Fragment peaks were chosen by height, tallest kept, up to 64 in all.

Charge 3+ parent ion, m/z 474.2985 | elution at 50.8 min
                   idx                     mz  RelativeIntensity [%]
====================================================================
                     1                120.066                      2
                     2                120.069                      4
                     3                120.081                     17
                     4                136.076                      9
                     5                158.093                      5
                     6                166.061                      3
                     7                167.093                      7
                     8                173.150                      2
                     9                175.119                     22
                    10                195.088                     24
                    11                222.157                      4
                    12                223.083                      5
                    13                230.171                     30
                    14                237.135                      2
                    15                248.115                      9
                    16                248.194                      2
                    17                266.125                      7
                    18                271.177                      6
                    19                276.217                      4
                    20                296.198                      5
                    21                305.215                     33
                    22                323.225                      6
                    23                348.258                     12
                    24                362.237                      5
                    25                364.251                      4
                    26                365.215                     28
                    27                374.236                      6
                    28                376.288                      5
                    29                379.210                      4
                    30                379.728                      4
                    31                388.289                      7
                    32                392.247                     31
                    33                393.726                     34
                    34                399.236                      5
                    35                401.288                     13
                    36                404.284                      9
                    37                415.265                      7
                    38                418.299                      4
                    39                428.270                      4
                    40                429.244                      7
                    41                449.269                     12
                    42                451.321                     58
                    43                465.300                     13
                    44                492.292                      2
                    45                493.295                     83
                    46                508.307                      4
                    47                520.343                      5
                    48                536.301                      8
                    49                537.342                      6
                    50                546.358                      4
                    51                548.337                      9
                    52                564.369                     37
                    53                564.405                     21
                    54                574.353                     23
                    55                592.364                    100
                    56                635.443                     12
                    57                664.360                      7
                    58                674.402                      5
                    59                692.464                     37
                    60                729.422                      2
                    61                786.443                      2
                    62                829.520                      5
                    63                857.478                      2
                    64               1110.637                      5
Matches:
* [TMTpro]-STVHGALK[TMTpro] - secure
Modified residues: a TMTpro tag on the N-terminus and a TMTpro tag on K8; Molecular formula: C51[13C]14H111N13[15N]4O17; Calculated monoisotopic mass: 1419.8695 Da; Precursor error: +2.9 ppm; Matched intensity: 68%; Cleavages seen: 7 of 7; Protein match: Wolframin ER transmembrane glycoprotein (Wfs1, E9PT53); Protein's organism: Rattus norvegicus; Order not shown by the fragments: none
Peak labels:
| m/z | ion |
|---|---|
| 167.093 | internal HG-CO |
| 195.088 | internal HG |
| 237.135 | internal VH |
| 266.125 | internal HGA |
| 305.215 | whole tag |
| 364.251 | a1 |
| 365.215 | b4^2 |
| 379.210 | internal HGAL |
| 392.247 | b1 |
| 393.726 | b5^2 |
| 415.265 | y5^2 |
| 429.244 | b6^2 |
| 451.321 | y1 |
| 465.300 | a2 |
| 493.295 | b2 |
| 564.369 | a3 |
| 564.405 | y2 |
| 574.353 | b3-H2O |
| 592.364 | b3 |
| 635.443 | y3 |
| 692.464 | y4 |
| 729.422 | b4 |
| 786.443 | b5 |
| 829.520 | y5 |
| 857.478 | b6 |

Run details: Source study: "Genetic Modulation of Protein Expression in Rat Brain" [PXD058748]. Sample species: Rattus norvegicus. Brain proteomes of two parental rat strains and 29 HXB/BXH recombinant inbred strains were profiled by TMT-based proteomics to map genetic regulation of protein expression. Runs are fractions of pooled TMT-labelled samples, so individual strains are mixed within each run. The sample: material: whole brain. Protein cleavage by trypsin. Instrument: Orbitrap Fusion; fragmentation: HCD.